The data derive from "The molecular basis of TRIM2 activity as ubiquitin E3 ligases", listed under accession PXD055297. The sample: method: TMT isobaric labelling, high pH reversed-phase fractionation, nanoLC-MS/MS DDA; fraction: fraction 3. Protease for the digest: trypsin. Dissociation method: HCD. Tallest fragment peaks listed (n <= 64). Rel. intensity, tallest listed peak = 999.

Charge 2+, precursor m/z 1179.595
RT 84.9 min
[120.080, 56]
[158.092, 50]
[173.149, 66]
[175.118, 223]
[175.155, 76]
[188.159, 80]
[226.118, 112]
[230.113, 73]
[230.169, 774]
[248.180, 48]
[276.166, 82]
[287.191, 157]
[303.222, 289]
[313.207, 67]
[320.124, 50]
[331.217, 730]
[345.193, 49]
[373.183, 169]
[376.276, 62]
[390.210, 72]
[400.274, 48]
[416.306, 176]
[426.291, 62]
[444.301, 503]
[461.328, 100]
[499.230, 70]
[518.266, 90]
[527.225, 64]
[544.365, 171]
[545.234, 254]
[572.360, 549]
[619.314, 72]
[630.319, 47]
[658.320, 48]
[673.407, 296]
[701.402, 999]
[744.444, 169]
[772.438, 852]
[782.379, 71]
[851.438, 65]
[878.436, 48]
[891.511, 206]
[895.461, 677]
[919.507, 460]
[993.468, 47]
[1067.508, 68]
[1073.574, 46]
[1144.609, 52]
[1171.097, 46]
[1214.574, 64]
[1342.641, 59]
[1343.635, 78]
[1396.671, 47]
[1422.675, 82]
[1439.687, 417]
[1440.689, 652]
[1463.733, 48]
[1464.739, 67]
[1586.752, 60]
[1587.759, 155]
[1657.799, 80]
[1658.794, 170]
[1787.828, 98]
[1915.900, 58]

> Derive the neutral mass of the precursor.
From (m/z − 1.00728) × 2 we get 2357.175 Da.

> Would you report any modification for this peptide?
Yes, this peptide carries a TMT 6/10/11-plex tag on the N-terminus.

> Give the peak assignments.
175.118 y(1) | 276.166 y(2) | 390.210 y(3) | 518.266 y(4) | 619.314 y(5) | 782.379 y(6) | 895.461 y(7) | 1067.508 y(9) | 1214.574 y(10) | 1342.641 y(12) | 1439.687 y(13) | 1586.752 y(14) | 1657.799 y(15) | 331.217 b(1) | 444.301 b(2) | 572.360 b(3) | 701.402 b(4) | 772.438 b(5) | 919.507 b(6) | 1073.574 b(8) | 1144.609 b(9) | 1463.733 b(12) | 158.092 y(1)-NH3 | 373.183 y(3)-NH3 | 878.436 y(7)-NH3 | 993.468 y(8)-NH3 | 426.291 b(2)-H2O | 303.222 a(1) | 416.306 a(2) | 544.365 a(3) | 673.407 a(4) | 744.444 a(5) | 891.511 a(6) | 226.118 int(PGA) | 230.113 int(TQ) | 320.124 int(FGD) | 545.234 int(PGAFGD) | 120.080 immonium F | 230.169 whole tag | 1343.635 y(12)+i | 1440.689 y(13)+i | 1464.739 b(12)+i

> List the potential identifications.
[TMT6plex]-TLQEAFPGAFGDLYTQNTR (99%)

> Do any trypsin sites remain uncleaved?
No.

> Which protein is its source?
Glypican-1 (Gpc1, Q9QZF2, Mus musculus), residues 121 to 139.

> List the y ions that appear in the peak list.
y1, y2, y3, y4, y5, y6, y7, y9, y10, y12, y13, y14 and y15.